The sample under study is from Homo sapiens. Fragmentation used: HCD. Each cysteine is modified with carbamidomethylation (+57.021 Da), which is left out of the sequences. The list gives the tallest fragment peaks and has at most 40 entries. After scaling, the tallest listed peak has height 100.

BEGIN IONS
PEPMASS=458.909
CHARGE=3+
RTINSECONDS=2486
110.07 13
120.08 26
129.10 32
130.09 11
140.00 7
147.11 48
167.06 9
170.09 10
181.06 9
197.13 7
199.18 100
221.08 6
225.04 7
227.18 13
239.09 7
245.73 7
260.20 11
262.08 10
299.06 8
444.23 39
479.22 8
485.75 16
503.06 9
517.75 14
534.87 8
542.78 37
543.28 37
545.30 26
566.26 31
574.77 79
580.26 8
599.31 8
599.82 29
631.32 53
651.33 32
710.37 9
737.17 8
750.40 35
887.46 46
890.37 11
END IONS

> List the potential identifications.
#1 LINM(ox)HVDEFLK, secure

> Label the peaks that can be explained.
110.07 immonium H, 120.08 immonium F, 129.10 y1-H2O, 130.09 y1-NH3, 147.11 y1, 199.18 a2, 227.18 b2, 260.20 y2, 262.08 NM(ox) internal, 444.23 y7^2, 485.75 y8-CH4SO^2, 517.75 y8^2, 542.78 y9-CH4SO^2, 543.28 y9-CH4SO^2+i, 566.26 y9-NH3^2, 574.77 y9^2, 599.31 y10-CH4SO^2, 631.32 y10^2, 651.33 y5, 750.40 y6, 887.46 y7